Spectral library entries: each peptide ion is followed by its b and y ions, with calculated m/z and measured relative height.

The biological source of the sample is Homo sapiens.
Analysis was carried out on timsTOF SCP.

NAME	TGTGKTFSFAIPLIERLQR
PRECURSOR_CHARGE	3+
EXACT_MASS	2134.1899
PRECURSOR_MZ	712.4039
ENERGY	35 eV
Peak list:
286.685=54 = y4 2+|303.178=26 = y2|317.146=38 = b4|416.262=34 = y3|445.241=55 = b5|
464.290=42 = y7 2+|512.817=55 = y8 2+|546.288=100 = b6|569.359=33 = y9 2+|572.363=19 = y4|
604.819=46 = b12 2+|661.361=33 = b13 2+|678.411=42 = y11 2+|693.357=12 = b7|701.405=20 = y5|
721.928=46 = y12 2+|780.389=6 = b8|782.424=19 = b15 2+|795.462=32 = y13 2+|845.986=51 = y14 2+|
910.033=22 = y15 2+|1024.626=12 = y8

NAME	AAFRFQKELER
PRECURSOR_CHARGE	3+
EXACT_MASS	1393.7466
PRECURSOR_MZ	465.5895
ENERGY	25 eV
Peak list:
290.150=47 = b3|304.162=43 = y2|337.695=63 = y5 2+|401.725=51 = y6 2+|417.246=57 = y3|
446.251=32 = b4|489.761=70 = b8 2+|546.288=35 = y4|546.303=21 = b9 2+|553.309=59 = y8 2+|
593.319=27 = b5|610.825=8 = b10 2+|626.844=100 = y9 2+|662.362=65 = y10 2+|674.383=34 = y5|
721.378=36 = b6|802.442=27 = y6|949.510=56 = y7

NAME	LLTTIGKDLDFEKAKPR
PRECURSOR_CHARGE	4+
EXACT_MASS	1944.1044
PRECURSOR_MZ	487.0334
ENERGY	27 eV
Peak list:
272.172=56 = y2|300.203=45 = y5 2+|400.267=61 = y3|438.259=94 = y7 2+|471.304=82 = y4|
495.772=86 = y8 2+|552.314=92 = y9 2+|599.399=37 = y5|609.828=100 = y10 2+|673.875=89 = y11 2+|
702.386=85 = y12 2+|728.441=40 = y6|758.928=50 = y13 2+|990.537=8 = y8

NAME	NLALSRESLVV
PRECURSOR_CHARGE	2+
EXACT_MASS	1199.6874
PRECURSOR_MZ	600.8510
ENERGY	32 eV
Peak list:
228.134=100 = b2|299.171=74 = b3|499.287=37 = b5|655.389=46 = b6|702.414=48 = y6|
784.431=41 = b7|789.446=40 = y7|871.463=32 = b8|902.531=74 = y8|973.568=56 = y9|
984.547=37 = b9

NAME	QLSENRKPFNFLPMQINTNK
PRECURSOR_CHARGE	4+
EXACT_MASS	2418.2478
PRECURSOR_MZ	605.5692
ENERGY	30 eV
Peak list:
242.150=44 = b2|261.156=47 = y2|329.182=69 = b3|458.225=28 = b4|473.245=66 = y8 2+|
476.246=75 = y4|589.330=64 = y5|607.817=76 = b10 2+|717.389=59 = y6|737.894=100 = b12 2+|
848.429=26 = y7|945.482=27 = y8

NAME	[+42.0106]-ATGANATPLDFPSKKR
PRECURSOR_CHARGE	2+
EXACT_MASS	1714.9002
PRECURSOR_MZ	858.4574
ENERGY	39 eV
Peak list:
272.124=69 = b3|303.214=100 = y2|343.161=67 = b4|457.204=34 = b5|528.241=31 = b6|
615.394=41 = y5|629.289=100 = b7|762.462=77 = y6|877.489=28 = y7|1087.626=38 = y9|
1188.674=24 = y10

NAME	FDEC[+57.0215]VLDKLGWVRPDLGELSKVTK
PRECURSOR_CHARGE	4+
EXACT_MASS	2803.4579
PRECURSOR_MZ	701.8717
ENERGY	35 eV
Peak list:
248.160=89 = y2|263.103=35 = b2|338.224=55 = y6 2+|347.229=72 = y3|392.145=100 = b3|
475.324=8 = y4|552.176=52 = b4|560.771=77 = b9 2+|562.356=77 = y5|589.282=35 = b10 2+|
651.244=71 = b5|671.888=23 = y12 2+|682.321=35 = b11 2+|721.422=68 = y13 2+|764.328=8 = b6|
804.483=41 = y7|814.462=27 = y14 2+|842.973=53 = y15 2+|858.432=32 = b14 2+|879.355=29 = b7|
899.515=45 = y16 2+|972.488=65 = b16 2+|1021.076=90 = y18 2+|1065.520=42 = b18 2+

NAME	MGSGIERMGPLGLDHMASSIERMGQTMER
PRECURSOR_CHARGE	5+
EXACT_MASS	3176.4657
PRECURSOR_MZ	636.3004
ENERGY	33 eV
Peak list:
435.202=63 = y3|460.210=18 = b9 2+|504.739=81 = y8 2+|664.308=39 = y5|669.319=40 = y11 2+|
712.835=50 = y12 2+|721.330=50 = y6|731.350=34 = b7|748.353=43 = y13 2+|776.374=59 = b15 2+|
813.873=100 = y14 2+|852.370=50 = y7|939.916=42 = y16 2+|964.445=37 = b19 2+|1081.511=43 = y19 2+

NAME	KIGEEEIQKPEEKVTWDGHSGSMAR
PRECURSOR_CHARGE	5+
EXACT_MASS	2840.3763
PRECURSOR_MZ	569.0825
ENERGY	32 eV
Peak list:
242.186=6 = b2|246.156=51 = y2|299.208=44 = b3|373.174=52 = y7 2+|377.197=6 = y3|
401.685=38 = y8 2+|428.250=35 = b4|459.198=26 = y9 2+|464.229=60 = y4|464.243=31 = b8 2+|
521.250=87 = y5|552.238=32 = y10 2+|557.293=69 = b5|602.762=100 = y11 2+|608.282=92 = y6|
641.338=26 = b11 2+|652.296=30 = y12 2+|686.336=31 = b6|705.859=37 = b12 2+|716.344=47 = y13 2+|
745.341=42 = y7|769.907=36 = b13 2+|780.865=16 = y14 2+|799.420=26 = b7|802.362=44 = y8|
893.912=25 = y16 2+|917.389=31 = y9|927.478=6 = b8|1103.469=47 = y10|1204.516=8 = y11

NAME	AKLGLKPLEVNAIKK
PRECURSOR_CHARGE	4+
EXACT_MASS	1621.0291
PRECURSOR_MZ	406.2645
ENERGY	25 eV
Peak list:
275.208=94 = y2|306.216=47 = b6 2+|313.223=77 = b3|370.245=30 = b4|388.292=41 = y3|
401.245=65 = y7 2+|411.284=48 = b8 2+|457.787=100 = y8 2+|459.329=73 = y4|483.329=46 = b5|
506.313=49 = y9 2+|573.372=73 = y5|611.424=49 = b6|672.440=27 = y6|708.477=32 = b7|
801.483=26 = y7|914.567=7 = y8

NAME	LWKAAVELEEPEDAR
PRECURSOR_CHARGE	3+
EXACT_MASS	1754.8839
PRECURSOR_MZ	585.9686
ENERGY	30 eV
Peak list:
246.156=23 = y2|285.674=10 = b5 2+|294.143=4 = y5 2+|300.171=18 = b2|361.183=31 = y3|
490.226=52 = y4|499.303=19 = b4|520.792=24 = b9 2+|570.340=22 = b5|585.314=28 = b10 2+|
587.278=100 = y5|629.302=54 = y11 2+|669.408=28 = b6|716.321=8 = y6|728.868=4 = y13 2+|
798.451=18 = b7|845.364=10 = y7|911.535=8 = b8|958.448=18 = y8|1040.578=25 = b9|
1087.490=26 = y9

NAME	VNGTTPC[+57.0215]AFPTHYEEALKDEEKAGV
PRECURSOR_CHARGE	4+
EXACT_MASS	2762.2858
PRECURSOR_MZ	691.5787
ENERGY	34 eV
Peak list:
214.119=29 = b2|246.145=90 = y3|271.140=97 = b3|372.188=62 = b4|374.180=100 = y7 2+|
374.240=80 = y4|438.227=62 = y8 2+|473.235=71 = b5|503.282=46 = y5|594.809=82 = y11 2+|
632.325=43 = y6|642.296=70 = b12 2+|659.330=72 = y12 2+|740.862=63 = y13 2+|747.352=34 = y7|
788.348=71 = b14 2+|801.356=51 = b8|809.391=70 = y14 2+|859.915=83 = y15 2+|875.447=77 = y8|
908.442=29 = y16 2+|981.976=57 = y17 2+|988.531=53 = y9|1008.978=68 = b18 2+|1017.494=83 = y18 2+

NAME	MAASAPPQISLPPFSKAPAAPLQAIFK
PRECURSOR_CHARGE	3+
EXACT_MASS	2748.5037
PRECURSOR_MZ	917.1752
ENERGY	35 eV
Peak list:
274.122=33 = b3|294.181=24 = y2|361.154=20 = b4|432.191=100 = b5|478.302=30 = y4|
528.316=40 = y10 2+|529.244=11 = b6|563.835=44 = y11 2+|606.361=4 = y5|627.882=30 = y12 2+|
671.398=18 = y13 2+|816.498=26 = y7|841.985=46 = y16 2+|847.950=10 = b17 2+|867.439=33 = b9|
887.535=25 = y8|1055.625=15 = y10|1067.555=4 = b11|1111.141=26 = y21 2+|1126.662=19 = y11|
1159.667=4 = y22 2+|1195.186=25 = y23 2+